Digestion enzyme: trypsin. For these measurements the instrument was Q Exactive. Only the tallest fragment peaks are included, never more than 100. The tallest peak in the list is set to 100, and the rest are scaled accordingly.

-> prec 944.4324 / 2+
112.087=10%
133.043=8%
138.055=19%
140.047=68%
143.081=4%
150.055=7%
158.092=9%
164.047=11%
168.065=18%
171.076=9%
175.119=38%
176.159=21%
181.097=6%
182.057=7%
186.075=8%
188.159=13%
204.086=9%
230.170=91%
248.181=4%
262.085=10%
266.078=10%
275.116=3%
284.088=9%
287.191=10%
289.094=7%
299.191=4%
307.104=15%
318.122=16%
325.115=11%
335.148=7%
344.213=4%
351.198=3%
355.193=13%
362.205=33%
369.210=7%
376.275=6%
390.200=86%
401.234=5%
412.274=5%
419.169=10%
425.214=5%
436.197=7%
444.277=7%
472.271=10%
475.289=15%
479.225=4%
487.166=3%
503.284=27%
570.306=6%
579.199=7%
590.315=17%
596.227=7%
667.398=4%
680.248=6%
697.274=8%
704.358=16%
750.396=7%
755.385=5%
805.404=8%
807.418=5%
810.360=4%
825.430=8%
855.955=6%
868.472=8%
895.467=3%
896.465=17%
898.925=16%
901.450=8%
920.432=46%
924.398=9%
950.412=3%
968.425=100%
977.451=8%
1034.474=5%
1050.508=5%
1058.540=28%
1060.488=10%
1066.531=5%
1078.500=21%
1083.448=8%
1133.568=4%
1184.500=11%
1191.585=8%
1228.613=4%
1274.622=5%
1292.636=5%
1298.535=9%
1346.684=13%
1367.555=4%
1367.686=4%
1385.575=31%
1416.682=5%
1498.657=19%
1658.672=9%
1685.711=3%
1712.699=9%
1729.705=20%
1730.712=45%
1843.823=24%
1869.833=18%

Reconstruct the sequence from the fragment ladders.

The precursor's neutral mass is 1886.850 Da, given m/z 944.4324 and charge 2+.

y series, read from the C-terminus, beginning at water plus a proton (19.018):
y1 175.119: +156.101 = R
y2 335.148: +160.029 = C(+57.02)
y3 436.197: +101.049 = T
y4 596.227: +160.030 = C(+57.02)
y5 697.274: +101.047 = T
y6 810.360: +113.086 = L/I
y8 968.425: +158.065 = maybe A + S, or G + T; order not shown
y9 1083.448: +115.023 = D
y10 1184.500: +101.052 = T
y11 1298.535: +114.035 = N
y12 1385.575: +87.040 = S
y13 1498.657: +113.082 = L/I
Whole peptide (MH+) minus the last y ion: 389.20 = C(+57.02) with the terminal +229.16

With a proton (1.007) as the starting point, the b ladder from the N-terminus reads:
b1 390.200: +389.193 = C(+57.02) with the terminal +229.16
b2 503.284: +113.084 = L/I
b3 590.315: +87.031 = S
b4 704.358: +114.043 = N
b5 805.404: +101.046 = T
b6 920.432: +115.028 = D
b7 977.451: +57.019 = G
b8 1078.500: +101.049 = T
b9 1191.585: +113.085 = L/I
b10 1292.636: +101.051 = T

The peptide in the match is [+229.1629]-C[+57.0215]ISNTDGTLTC[+57.0215]TC[+57.0215]R, at 1886.849 Da by calculation. The steps do not tell L from I, so the letters chosen there are not shown by the ladders.

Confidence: near certain
Fragment ions: y8 968.43; whole tag 230.17; b1 390.20; b6 920.43; y1 175.12; a1 362.21; y12 1385.58; b2 503.28; b8 1078.50; y13 1498.66; b3 590.32; b4 704.36; y2-NH3 318.12; a2 475.29; y10 1184.50; b8-H2O 1060.49; immonium R-NH3 112.09; y3-NH3 419.17; int TC[+57.0215] 262.09; y1-NH3 158.09; y11 1298.54; b9 1191.59; immonium C(cam) 133.04; b5 805.40; y9 1083.45; y5 697.27; b7 977.45; y3 436.20; y4 596.23; y4-NH3 579.20; y2 335.15; y5-NH3 680.25; b10 1292.64; b10-H2O 1274.62; a8 1050.51; y6 810.36; y12-H2O 1367.56; y8-H2O 950.41